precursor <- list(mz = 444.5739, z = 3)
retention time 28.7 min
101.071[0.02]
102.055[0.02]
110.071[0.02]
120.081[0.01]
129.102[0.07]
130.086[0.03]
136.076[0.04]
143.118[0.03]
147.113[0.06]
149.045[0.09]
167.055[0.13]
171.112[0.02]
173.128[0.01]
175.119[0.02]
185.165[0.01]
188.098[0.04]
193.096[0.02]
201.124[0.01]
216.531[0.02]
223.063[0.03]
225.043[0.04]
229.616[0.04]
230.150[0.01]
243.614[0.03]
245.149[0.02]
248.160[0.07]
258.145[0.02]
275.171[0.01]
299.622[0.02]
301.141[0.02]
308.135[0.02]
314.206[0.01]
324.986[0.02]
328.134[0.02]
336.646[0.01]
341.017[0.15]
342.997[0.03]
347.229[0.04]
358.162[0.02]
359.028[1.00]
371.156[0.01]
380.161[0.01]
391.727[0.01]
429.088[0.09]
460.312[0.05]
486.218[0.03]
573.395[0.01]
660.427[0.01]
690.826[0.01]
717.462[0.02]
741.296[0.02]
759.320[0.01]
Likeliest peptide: [+26.0157]-HHGQEGSILVTK, 90%
Measured neutral mass: 1330.700 Da | Stretches of unproven order: H1-H2
Annotated peaks:
129.102: y1-H2O
248.160: y2
147.113: y1
460.312: y4
347.229: y3
486.218: b4
243.614: b4²⁺
130.086: y1-NH3
110.071: imm. H
358.162: b3
301.141: b2
258.145: int(GSI)
102.055: imm. E
101.071: imm. Q
308.135: b5²⁺
328.134: b6-NH3²⁺
299.622: b5-NH3²⁺
573.395: y5
759.320: b7
660.427: y6
371.156: b7-H2O²⁺
314.206: int(SIL)
230.150: y2-H2O
380.161: b7²⁺
336.646: b6²⁺

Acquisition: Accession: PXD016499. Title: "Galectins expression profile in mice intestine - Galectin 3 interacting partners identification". Sample from Mus musculus. Recorded for this sample: strain: C57BL/6; material: jejunum enterocytes. Digestion: trypsin. Fragmented using HCD.